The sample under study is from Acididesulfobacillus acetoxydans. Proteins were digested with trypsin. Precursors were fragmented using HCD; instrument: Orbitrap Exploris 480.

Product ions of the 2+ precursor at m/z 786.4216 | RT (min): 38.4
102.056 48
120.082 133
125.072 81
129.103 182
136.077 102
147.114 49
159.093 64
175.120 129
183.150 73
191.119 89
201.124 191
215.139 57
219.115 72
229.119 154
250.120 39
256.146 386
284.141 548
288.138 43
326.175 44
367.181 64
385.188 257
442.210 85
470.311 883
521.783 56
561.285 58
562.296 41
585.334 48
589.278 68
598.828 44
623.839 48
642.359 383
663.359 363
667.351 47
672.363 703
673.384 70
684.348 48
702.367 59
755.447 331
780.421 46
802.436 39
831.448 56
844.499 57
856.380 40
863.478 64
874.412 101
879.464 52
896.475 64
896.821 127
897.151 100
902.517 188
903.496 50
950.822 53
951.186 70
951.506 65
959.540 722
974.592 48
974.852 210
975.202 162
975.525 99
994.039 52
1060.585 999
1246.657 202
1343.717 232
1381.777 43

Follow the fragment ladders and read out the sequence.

Precursor m/z 786.4216, charge 2+, neutral mass 1570.829 Da.

y ions read from the C-terminal end; the starting point is water plus a proton (19.018):
y1 175.120: +156.102 = R
y 470.311: +295.191 = a gap, left open
y 585.334: +115.023 = D
y 642.359: +57.025 = G
y 755.447: +113.088 = L/I
y 902.517: +147.070 = F
y 959.540: +57.023 = G
y 1060.585: +101.045 = T
y 1246.657: +186.072 = W
y 1343.717: +97.060 = P
Subtracting the last y ion from MH+: 228.12 = a gap, perhaps D + L/I, or E + V

b series | from N-terminus | start H+ (1.007):
b2 229.119: +228.112 = a gap, perhaps D + L/I, or E + V, or M + P
b3 326.175: +97.056 = P

Result: [228.112 Da]PWTGFLGD[295.191 Da]R, incomplete where a mass is shown. L stands for leucine or isoleucine, which have the same mass.

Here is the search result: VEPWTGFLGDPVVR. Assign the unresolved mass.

The gap of 228.112 is VE, calculated 228.111.
The gap of 295.191 is PVV, calculated 295.190.
Total: 1570.814 Da calculated, 1570.829 Da from the precursor.

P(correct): 99%
Peak annotations: 175.120 y1; 470.311 y4; 585.334 y5; 642.359 y6; 755.447 y7; 902.517 y8; 959.540 y9; 1060.585 y10; 1246.657 y11; 623.839 y11 2+; 1343.717 y12; 672.363 y12 2+; 229.119 b2; 326.175 b3; 521.783 y10-H2O 2+; 663.359 y12-H2O 2+; 201.124 a2; 256.146 int. PW-CO; 284.141 int. PW; 288.138 int. WT; 367.181 int. PWT-H2O; 385.188 int. PWT; 442.210 int. PWTG; 589.278 int. PWTGF; 702.367 int. PWTGFL; 102.056 imm. E; 120.082 imm. F; 159.093 imm. W